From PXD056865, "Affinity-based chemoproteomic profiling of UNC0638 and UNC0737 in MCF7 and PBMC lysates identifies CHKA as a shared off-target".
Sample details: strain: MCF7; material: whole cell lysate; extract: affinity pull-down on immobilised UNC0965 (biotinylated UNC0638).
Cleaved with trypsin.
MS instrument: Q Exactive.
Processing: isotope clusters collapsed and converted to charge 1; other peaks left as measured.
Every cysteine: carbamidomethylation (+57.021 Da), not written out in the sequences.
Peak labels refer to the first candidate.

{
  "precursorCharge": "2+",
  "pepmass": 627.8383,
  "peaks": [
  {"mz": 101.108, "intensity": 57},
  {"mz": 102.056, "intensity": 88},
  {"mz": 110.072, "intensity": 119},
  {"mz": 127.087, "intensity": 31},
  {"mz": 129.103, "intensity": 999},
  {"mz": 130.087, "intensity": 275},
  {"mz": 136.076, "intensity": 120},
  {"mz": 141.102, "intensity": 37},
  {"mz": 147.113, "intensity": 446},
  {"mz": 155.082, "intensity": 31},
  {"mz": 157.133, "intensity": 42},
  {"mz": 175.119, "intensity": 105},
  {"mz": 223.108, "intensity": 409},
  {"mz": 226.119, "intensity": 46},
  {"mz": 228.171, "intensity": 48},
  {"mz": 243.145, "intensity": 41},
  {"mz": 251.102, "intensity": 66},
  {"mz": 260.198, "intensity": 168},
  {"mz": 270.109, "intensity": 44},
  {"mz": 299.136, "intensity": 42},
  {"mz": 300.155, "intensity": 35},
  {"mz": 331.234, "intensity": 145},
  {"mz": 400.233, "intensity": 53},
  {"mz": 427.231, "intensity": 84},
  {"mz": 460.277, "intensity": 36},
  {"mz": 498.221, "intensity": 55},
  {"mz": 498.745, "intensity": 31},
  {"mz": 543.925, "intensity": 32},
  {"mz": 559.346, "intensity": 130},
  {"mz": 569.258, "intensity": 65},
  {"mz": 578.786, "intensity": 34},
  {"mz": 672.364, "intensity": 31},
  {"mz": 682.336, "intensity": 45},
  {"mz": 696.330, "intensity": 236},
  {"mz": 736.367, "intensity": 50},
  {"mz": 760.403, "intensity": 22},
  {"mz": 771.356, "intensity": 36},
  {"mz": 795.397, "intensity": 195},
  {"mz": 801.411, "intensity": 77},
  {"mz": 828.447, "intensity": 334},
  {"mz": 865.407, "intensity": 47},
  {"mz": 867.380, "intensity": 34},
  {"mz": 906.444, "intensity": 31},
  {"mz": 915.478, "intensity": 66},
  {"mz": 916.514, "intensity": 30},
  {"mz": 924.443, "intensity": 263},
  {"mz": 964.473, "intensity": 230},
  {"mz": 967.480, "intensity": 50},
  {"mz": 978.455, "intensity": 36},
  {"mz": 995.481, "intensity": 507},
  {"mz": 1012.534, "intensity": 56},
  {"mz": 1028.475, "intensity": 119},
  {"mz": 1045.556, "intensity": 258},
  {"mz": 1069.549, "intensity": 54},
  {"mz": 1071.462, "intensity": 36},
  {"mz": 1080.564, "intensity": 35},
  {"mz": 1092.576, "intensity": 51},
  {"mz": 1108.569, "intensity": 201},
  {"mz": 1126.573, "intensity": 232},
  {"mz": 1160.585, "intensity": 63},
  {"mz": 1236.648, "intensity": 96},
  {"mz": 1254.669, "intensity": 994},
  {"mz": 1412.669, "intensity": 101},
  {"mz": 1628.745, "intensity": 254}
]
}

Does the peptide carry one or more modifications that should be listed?
Negative.

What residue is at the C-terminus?
Lysine, symbol K.

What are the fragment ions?
mz,ion
147.113,y1+
260.198,y2+
331.234,y3+
460.277,y4+
559.346,y5+
828.447,y8+
915.478,y9+
1012.534,y10+
1069.549,y11+
1126.573,y12+
243.145,b3+
427.231,b5+
696.330,b8+
795.397,b9+
924.443,b10+
995.481,b11+
1108.569,b12+
129.103,y1-H2O+
130.087,y1-NH3+
226.119,b3-NH3+
978.455,b11-NH3+
101.108,a1+
967.480,a11+
1080.564,a12+
1254.669,p+
127.087,int(GP-CO)
155.082,int(GP)
270.109,int(PGD)
299.136,int(GGPS)
300.155,int(VEA)
498.221,int(PGDVE)
569.258,int(PGDVEA)
102.056,imm. E

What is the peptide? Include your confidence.
KGGPSPGDVEAIK 99%

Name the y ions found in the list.
y1, y2, y3, y4, y5, y8, y9, y10, y11 and y12.

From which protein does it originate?
U2 small nuclear ribonucleoprotein A' (SNRPA1, P09661), residues 193 to 205.

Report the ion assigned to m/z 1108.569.
Ion: b12+. m/z: 1108.569. Corresponds to the first 12 residues (KGGPSPGDVEAI), charge 1+.

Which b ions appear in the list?
b3, b5, b8, b9, b10, b11 and b12.